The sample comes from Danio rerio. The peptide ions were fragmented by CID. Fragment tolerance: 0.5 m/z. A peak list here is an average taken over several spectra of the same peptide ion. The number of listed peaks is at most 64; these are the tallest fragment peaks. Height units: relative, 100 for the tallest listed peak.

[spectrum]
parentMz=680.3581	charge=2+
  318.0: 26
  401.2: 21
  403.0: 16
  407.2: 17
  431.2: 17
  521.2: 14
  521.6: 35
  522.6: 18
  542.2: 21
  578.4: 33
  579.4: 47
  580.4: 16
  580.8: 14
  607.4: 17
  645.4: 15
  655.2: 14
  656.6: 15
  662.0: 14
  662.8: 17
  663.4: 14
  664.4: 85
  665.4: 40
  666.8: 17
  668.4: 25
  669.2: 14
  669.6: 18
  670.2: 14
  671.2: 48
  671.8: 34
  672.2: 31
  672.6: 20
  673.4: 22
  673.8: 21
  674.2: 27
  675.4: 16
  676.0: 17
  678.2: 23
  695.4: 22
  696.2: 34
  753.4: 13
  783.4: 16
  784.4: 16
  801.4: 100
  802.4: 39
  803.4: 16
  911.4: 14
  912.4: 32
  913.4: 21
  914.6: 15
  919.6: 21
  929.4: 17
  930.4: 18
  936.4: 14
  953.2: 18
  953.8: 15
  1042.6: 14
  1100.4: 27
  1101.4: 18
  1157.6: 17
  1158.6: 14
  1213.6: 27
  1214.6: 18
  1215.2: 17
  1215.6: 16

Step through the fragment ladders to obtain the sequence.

The precursor at m/z 680.3581 with charge 2+ has a neutral mass of 1358.702 Da.

The y-ion series, read from the C-terminus, with a start of 19.018 (water plus a proton):
y ion 407.2: +388.2 = unidentified residues
y ion 607.4: +200.2 = a gap that could be A + E, or C + P, or L/I + S, or T + V
y ion 664.4: +57.0 = G
y ion 801.4: +137.0 = H
y ion 929.4: +128.0 = K/Q
y ion 1042.6: +113.2 = L/I
y ion 1157.6: +115.0 = D
From the final y ion to the full peptide (MH+): 202.1 = a gap that could be A + M, or C + V, or D + S, or T + T

Stepping through the b ions from the N-terminus, beginning from a proton (1.007):
b ion 318.0: +317.0 = a gap that could be M + W
b ion 431.2: +113.2 = L/I
b ion 696.2: +265.0 = a gap that could be H + K/Q
b ion 753.4: +57.2 = G
b ion 1100.4: +347.0 = unidentified residues
b ion 1213.6: +113.2 = L/I
Last b ion to MH+ minus water: 128.1 = K/Q

Across the two ladders, b 1100.4 to the complement of y 407.2: 146.9 = F

Result: <202.1>DL(K/Q)HG<200.2>FL(K/Q), incomplete where a mass is shown. L = Leu or Ile.

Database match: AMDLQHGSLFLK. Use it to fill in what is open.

AM accounts for the 202.1 gap (calc. 202.078).
SL accounts for the 200.2 gap (calc. 200.116).
Total: 1358.702 Da calculated, 1358.702 Da from the precursor.

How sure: 0.99
Explained peaks: 318.0 (b3), 401.2 (y7++), 407.2 (y3), 431.2 (b4), 521.6 (y9++), 542.2 (b5-NH3), 579.4 (y10++), 607.4 (y5), 664.4 (y6), 665.4 (y6 13C), 671.2 (precursor-H2O++), 678.2 (b6-H2O), 696.2 (b6), 753.4 (b7), 783.4 (y7-H2O), 784.4 (y7-NH3), 801.4 (y7), 802.4 (y7 13C), 911.4 (y8-H2O), 912.4 (y8-NH3), 913.4 (y8-NH3 13C), 929.4 (y8), 936.4 (b9-NH3), 1042.6 (y9), 1100.4 (b10), 1101.4 (b10 13C), 1157.6 (y10), 1158.6 (y10 13C), 1213.6 (b11), 1214.6 (b11 13C)